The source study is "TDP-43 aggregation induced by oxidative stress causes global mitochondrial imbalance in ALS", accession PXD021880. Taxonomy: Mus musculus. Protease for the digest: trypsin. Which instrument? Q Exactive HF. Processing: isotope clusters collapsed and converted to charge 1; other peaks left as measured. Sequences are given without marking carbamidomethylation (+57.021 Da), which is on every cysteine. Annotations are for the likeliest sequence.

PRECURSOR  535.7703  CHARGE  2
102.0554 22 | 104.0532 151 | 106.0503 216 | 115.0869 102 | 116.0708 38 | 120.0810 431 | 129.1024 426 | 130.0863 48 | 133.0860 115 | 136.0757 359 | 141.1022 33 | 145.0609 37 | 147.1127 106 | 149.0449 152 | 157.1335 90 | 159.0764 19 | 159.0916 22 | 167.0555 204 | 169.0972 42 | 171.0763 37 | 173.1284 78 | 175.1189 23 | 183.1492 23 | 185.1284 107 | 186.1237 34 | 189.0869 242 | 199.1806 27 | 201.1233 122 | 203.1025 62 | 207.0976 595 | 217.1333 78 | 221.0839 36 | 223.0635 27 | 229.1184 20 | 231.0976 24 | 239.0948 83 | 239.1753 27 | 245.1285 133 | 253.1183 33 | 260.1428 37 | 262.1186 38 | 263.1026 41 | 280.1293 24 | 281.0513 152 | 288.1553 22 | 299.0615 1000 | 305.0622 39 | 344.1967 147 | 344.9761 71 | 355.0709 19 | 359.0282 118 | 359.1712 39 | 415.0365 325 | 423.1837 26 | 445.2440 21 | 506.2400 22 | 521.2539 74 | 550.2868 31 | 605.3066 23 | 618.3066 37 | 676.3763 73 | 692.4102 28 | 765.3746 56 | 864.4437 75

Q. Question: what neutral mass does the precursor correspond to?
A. Neutral mass: 1069.526 Da; formula: (m/z − 1.00728) × 2.

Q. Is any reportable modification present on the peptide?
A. None.

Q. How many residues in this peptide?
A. Residue count: 9.

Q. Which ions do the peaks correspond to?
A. 106.0503 = y1 | 207.0976 = y2 | 550.2868 = y5 | 260.1428 = b2 | 521.2539 = b4 | 618.3066 = b5 | 765.3746 = b6 | 864.4437 = b7 | 189.0869 = y2-H2O | 288.1553 = y3-H2O | 344.1967 = internal PFV | 359.1712 = internal FNP | 445.2440 = internal PFVT | 506.2400 = internal FNPF | 104.0532 = Imm-M | 120.0810 = Imm-F

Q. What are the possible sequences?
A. MKFNPFVTS - 99%

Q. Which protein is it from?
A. Large ribosomal subunit protein uL24 (Rpl26, P61255), residues 1 to 9.